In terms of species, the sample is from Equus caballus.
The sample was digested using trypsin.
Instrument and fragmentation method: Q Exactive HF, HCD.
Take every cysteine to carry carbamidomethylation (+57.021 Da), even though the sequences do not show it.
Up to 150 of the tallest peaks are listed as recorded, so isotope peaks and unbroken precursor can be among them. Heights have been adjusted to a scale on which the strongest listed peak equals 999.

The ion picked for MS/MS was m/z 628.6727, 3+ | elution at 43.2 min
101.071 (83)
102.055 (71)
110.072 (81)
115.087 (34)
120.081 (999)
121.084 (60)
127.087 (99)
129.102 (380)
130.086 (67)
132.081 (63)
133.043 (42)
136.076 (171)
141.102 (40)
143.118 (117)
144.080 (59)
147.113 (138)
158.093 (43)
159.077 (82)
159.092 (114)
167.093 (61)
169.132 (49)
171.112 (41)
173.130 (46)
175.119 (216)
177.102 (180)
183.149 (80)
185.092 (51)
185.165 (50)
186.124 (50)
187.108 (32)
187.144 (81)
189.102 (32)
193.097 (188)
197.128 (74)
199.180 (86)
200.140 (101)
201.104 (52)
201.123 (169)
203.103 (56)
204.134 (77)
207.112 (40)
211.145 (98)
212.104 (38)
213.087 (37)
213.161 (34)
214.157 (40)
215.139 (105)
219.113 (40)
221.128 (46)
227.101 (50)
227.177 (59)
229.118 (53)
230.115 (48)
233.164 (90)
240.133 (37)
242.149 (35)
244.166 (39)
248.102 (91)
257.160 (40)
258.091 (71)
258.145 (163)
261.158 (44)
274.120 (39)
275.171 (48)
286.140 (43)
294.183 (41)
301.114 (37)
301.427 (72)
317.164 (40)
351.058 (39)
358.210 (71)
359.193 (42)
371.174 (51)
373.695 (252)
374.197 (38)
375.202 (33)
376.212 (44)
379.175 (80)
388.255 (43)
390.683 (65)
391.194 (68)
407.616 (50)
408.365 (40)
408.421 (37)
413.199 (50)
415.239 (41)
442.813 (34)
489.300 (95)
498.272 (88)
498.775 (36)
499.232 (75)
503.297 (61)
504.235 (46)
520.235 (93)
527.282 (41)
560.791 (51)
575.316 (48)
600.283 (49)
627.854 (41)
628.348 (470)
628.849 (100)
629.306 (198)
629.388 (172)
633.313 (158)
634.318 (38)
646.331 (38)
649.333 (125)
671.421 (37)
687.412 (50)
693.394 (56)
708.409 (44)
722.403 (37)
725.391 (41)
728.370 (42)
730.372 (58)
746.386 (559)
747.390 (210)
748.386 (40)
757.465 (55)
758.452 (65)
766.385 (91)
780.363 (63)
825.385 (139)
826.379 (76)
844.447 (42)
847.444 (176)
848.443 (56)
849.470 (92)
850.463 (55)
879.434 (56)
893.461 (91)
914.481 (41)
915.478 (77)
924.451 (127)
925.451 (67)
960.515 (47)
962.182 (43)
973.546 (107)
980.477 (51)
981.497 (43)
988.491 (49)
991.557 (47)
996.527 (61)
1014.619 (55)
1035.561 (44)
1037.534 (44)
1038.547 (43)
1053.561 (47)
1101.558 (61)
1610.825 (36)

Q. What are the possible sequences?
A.
  KLPLGFTFSFPCIQTK | 0.95

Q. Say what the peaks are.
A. 101.07 (Q immonium), 120.08 (F immonium), 121.08 (F immonium isotope), 129.10 (y1-H2O), 130.09 (y1-NH3), 133.04 (C(cam) immonium), 147.11 (y1), 358.21 (y3-H2O), 359.19 (y3-NH3), 371.17 (internal-PCI), 373.70 (y6++), 374.20 (y6++ isotope), 376.21 (y3), 489.30 (y4), 499.23 (internal-PCIQ), 600.28 (internal-PCIQT), 649.33 (y5), 728.37 (y6-H2O), 746.39 (y6), 747.39 (y6 isotope), 757.47 (b7), 893.46 (y7), 973.55 (b9-H2O), 980.48 (y8), 991.56 (b9)

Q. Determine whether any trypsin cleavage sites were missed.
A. 1: after K1.

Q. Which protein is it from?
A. Hexokinase-2 (HK2, A2PYL6), residues 147 to 162.

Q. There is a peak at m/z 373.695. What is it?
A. The peak at m/z 373.695 is y6++: the last 6 residues (PCIQTK), charge 2+.